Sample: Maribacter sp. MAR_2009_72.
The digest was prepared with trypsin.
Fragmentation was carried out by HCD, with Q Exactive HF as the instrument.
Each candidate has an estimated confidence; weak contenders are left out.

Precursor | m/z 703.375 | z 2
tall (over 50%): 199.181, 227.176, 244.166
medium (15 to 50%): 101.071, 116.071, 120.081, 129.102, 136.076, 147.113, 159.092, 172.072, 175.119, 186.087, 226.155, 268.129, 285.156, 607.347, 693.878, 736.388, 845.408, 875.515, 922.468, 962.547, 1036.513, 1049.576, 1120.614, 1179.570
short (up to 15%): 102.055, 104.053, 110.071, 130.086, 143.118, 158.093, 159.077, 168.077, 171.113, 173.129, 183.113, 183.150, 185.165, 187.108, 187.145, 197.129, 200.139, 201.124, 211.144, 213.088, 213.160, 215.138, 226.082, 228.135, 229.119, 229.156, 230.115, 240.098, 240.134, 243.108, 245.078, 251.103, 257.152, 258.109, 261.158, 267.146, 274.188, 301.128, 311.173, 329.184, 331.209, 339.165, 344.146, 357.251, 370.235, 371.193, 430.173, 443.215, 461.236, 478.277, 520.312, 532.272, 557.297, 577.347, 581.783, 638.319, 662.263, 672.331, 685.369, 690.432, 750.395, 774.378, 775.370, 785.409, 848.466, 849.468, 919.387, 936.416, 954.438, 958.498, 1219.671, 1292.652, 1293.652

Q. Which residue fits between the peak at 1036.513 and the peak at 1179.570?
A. The interval measures 143.057 and matches glutamate (E) with methylation, residue mass 143.058.

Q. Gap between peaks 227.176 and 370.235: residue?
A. The distance between the peaks is 143.059, which fits the residue mass of glutamate (E) with methylation, 143.058.

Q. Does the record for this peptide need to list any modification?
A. Yes, as follows: methylation on E3.

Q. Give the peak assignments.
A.
y1	147.11
y2	244.17
y3	357.25
y4	520.31
y5	607.35
y6	736.39
y7	922.47
y8	1036.51
y9	1179.57
y10	1292.65
b2	227.18
b3	370.24
y1-H2O	129.10
y1-NH3	130.09
y2-H2O	226.16
y10-NH3++	638.32
a2	199.18
internal LE(me)N	371.19
internal NWE	430.17
internal SYLP	461.24
Imm-E	102.06
Imm-Y	136.08
Imm-W	159.09
y10 M+1	1293.65

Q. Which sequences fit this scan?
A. ILE(me)NWESYLPK
Posterior probability: 90%
Other possibilities: none

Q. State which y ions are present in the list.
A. y1, y2, y3, y4, y5, y6, y7, y8, y9 and y10.

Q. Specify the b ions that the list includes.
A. b2 and b3.